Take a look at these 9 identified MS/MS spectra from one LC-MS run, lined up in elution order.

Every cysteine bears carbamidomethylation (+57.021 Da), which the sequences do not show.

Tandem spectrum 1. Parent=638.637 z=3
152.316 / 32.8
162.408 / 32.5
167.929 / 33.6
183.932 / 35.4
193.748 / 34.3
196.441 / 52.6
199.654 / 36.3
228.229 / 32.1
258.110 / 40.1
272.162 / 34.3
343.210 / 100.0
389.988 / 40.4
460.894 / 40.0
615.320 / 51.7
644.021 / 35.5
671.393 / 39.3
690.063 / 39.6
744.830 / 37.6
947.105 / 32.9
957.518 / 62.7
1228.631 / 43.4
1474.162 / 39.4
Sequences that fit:
  GAEQNGEAAEGQTEAKPAR | probable, 90%
Modified residues: none; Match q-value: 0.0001; Protein: Uncharacterized LOC115578787 (LOC115578787, A0A671VS94); Species: Sparus aurata; Residues whose order the peaks leave open: G1-E3, Q4-E7, A8-E10, G11-T13, E14-K16, P17-R19
Peak identities: 258.110 -> b3, 343.210 -> y3, 671.393 -> y6, 957.518 -> y9, 1228.631 -> y12

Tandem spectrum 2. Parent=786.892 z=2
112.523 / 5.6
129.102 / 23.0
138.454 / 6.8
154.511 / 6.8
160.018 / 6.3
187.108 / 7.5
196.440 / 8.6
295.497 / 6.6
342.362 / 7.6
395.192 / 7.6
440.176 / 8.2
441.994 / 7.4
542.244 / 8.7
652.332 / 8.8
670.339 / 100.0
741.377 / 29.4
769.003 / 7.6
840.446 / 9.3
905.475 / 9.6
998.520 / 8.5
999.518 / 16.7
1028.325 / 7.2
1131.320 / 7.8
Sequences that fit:
  VSSTAESAVAPPAEEK | probable, 90%
Modified residues: none; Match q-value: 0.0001; Protein: Putative zinc finger protein 66 (znf576.2, A0A671XIS4); Species: Sparus aurata; Residues whose order the peaks leave open: V1-S2, S3-E6, S7-A8, P11-K16
Peak identities: 129.102 -> y1-H2O, 187.108 -> b2, 395.192 -> internal-PPAE, 652.332 -> y6-H2O, 670.339 -> y6, 741.377 -> y7, 840.446 -> y8, 998.520 -> y10

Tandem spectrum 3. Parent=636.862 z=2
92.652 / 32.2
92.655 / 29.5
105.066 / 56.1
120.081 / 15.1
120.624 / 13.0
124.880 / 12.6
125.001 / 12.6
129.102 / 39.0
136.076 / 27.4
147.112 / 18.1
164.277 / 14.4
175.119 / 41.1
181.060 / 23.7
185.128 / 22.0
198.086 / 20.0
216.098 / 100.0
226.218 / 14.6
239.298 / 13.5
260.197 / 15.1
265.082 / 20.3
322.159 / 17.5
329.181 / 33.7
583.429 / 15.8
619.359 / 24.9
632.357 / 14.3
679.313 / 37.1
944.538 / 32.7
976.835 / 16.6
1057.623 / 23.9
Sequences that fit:
  SQLAQLEEVKK | probable, 90%
Modified residues: none; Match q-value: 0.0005; Protein: Programmed cell death 6-interacting protein (pdcd6ip, A0A671U1Q6); Species: Sparus aurata; Residues whose order the peaks leave open: S1-Q2, A4-L6, E7-K10
Peak identities: 129.102 -> y1-H2O, 147.112 -> y1, 198.086 -> b2-H2O, 216.098 -> b2, 329.181 -> b3, 632.357 -> y5, 944.538 -> y8, 1057.623 -> y9

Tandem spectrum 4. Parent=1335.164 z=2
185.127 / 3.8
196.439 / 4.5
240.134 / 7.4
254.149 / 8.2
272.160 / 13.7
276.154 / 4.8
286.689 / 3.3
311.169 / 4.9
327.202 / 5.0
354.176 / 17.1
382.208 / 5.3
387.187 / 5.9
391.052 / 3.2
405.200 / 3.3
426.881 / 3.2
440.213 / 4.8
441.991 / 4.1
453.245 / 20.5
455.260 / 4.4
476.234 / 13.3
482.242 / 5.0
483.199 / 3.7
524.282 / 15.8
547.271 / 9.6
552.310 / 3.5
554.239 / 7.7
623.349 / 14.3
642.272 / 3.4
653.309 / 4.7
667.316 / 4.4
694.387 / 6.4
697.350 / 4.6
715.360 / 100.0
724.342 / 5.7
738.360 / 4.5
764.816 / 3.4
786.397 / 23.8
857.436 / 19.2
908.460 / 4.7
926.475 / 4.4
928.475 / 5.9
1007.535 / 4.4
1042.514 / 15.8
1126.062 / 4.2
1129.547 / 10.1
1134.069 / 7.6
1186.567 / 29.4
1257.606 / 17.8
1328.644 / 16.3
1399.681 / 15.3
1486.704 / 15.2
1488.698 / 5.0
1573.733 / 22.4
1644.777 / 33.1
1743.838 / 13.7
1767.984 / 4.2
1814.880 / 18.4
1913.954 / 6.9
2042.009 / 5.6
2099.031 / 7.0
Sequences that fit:
  IASPKVCGYVHAEAKDLDNVPEEK | probable, 90%
Modified residues: only the fixed ones; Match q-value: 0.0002; Protein: ADAM metallopeptidase domain 17a (ADAM17, A0A671YQQ6); Species: Sparus aurata; Residues whose order the peaks leave open: I1-A2, P4-D18, N19-P21, E23-K24
Peak identities: 185.127 -> b2, 254.149 -> b3-H2O, 272.160 -> b3, 276.154 -> y2, 311.169 -> internal-NVP, 387.187 -> y3-H2O, 405.200 -> y3, 440.213 -> internal-NVPE, 697.350 -> y6-H2O, 715.360 -> y6

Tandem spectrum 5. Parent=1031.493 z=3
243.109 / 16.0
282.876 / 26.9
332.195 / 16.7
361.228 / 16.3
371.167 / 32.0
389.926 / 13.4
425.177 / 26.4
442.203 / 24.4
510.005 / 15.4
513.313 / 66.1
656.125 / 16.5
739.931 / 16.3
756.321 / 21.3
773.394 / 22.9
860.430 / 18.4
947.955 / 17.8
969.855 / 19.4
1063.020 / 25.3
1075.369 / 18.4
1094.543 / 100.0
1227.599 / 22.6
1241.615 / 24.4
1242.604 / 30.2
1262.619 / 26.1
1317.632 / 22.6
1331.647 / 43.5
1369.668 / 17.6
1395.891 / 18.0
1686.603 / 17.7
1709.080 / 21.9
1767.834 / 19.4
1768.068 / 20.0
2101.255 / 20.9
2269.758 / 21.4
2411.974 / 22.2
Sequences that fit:
  AGNQAQADITLDEGPLEQFPHSMEPQLR | probable, 90%
Modified residues: none; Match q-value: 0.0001; Protein: Ribosome assembly factor mrt4 (MRTO4, A0A671W5E1); Species: Sparus aurata; Residues whose order the peaks leave open: A1-N3, Q6-D8, I9-D12, E13-E17, P20-H21, M23-E24, P25-R28
Peak identities: 243.109 -> b3, 371.167 -> b4, 425.177 -> b5-NH3, 442.203 -> b5, 513.313 -> y4, 756.321 -> b8, 773.394 -> y6, 860.430 -> y7, 947.955 -> y16++, 1094.543 -> y9, 1241.615 -> y10, 1317.632 -> y23-NH3++, 1369.668 -> y11

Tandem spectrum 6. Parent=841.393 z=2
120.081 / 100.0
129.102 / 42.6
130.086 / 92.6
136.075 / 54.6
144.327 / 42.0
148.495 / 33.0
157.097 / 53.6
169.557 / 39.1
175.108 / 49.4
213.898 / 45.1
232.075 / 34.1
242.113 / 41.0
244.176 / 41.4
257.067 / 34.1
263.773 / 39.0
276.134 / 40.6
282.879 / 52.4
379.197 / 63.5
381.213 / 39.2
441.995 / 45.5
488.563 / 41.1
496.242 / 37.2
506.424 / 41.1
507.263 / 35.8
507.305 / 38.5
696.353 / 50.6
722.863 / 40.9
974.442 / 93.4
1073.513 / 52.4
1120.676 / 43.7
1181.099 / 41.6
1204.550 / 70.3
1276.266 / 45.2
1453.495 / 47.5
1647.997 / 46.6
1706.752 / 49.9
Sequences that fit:
  TTGFAMVYDSLDYAK | probable, 90%
Modified residues: none; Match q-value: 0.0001; Protein: 40S ribosomal protein S24 (RPS24, A0A671XWY2); Species: Sparus aurata; Residues whose order the peaks leave open: T1-A5, Y8-D9, S10-L11, Y13-K15
Peak identities: 120.081 -> imm. F, 129.102 -> y1-H2O, 130.086 -> y1-NH3, 136.075 -> imm. Y, 175.108 -> a2, 242.113 -> b3-H2O, 276.134 -> internal-GFA, 381.213 -> y3, 496.242 -> y4, 696.353 -> y6, 974.442 -> y8, 1073.513 -> y9, 1204.550 -> y10

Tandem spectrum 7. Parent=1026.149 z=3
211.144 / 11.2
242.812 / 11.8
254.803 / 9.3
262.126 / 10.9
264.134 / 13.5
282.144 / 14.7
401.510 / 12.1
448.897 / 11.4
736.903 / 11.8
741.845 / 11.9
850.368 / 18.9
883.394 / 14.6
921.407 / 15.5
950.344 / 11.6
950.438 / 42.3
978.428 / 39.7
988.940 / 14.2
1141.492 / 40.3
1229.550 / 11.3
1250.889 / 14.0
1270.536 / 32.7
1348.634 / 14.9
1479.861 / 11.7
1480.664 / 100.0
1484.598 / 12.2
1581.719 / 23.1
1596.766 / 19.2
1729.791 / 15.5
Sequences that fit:
  AKCDYVNVPTTVFTPLEYGACGLSEER | probable, 90%
Modified residues: only the fixed ones; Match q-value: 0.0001; Protein: thioredoxin-disulfide reductase (NADPH) (TXNRD3, A0A671UZH0); Species: Sparus aurata; Residues whose order the peaks leave open: A1-V8, P9-F13, P15-L16, C21-R27
Peak identities: 211.144 -> internal-PL, 850.368 -> y7, 921.407 -> y8, 950.438 -> b8, 978.428 -> y9, 1141.492 -> y10, 1270.536 -> y11, 1480.664 -> y13, 1581.719 -> y14, 1596.766 -> b14

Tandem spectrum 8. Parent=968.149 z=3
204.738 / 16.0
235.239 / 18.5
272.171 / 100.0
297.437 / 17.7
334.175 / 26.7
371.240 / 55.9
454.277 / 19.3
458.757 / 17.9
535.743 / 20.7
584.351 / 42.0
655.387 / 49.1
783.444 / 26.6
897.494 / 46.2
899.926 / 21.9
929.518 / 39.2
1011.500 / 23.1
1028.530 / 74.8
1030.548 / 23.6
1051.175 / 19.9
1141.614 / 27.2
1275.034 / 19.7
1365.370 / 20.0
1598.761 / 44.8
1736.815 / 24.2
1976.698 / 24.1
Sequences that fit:
  AVYLGELATDHDVVDYIMNQANVVPR | probable, 90%
Modified residues: none; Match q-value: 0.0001; Protein: UDP-glucose ceramide glucosyltransferase-like 1 (UGGT1, A0A671YMB6); Species: Sparus aurata; Residues whose order the peaks leave open: A1-Y3, L4-D15, N22-V23, P25-R26
Peak identities: 272.171 -> y2, 334.175 -> b3, 371.240 -> y3, 584.351 -> y5, 655.387 -> y6, 783.444 -> y7, 897.494 -> y8, 1011.500 -> y9-NH3, 1028.530 -> y9, 1141.614 -> y10, 1598.761 -> b15

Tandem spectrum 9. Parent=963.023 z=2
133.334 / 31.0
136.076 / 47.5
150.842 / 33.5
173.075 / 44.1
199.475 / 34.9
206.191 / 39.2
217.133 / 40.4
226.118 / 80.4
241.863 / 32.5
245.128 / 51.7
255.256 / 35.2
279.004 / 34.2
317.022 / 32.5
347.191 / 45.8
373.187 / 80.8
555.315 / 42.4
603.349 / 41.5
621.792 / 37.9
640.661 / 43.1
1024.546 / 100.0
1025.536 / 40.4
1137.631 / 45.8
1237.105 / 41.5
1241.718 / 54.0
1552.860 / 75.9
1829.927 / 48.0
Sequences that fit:
  FPQPDVVVAALQEALKAE | probable, 90%
Modified residues: none; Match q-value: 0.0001; Protein: Selenoprotein H (A0A671UXY9); Species: Sparus aurata; Residues whose order the peaks leave open: F1-P2, P4-V6, V7-A10, Q12-L15, K16-E18
Peak identities: 217.133 -> a2, 226.118 -> internal-PQ, 245.128 -> b2, 347.191 -> y3, 373.187 -> b3, 1024.546 -> b10, 1137.631 -> b11, 1241.718 -> y12, 1552.860 -> y15

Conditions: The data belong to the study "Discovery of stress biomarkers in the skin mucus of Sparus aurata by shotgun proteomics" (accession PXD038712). The sample was prepared from Sparus aurata. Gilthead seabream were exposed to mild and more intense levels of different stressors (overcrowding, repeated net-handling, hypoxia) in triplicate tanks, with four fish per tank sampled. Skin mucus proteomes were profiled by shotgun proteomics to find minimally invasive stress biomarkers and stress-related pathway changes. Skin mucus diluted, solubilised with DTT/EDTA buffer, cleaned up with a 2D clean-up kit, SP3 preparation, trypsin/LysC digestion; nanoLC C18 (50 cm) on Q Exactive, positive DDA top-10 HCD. Conditions of this sample: material: skin mucus; treatment: hypoxia. Protease used: trypsin. Acquisition instrument: Q Exactive.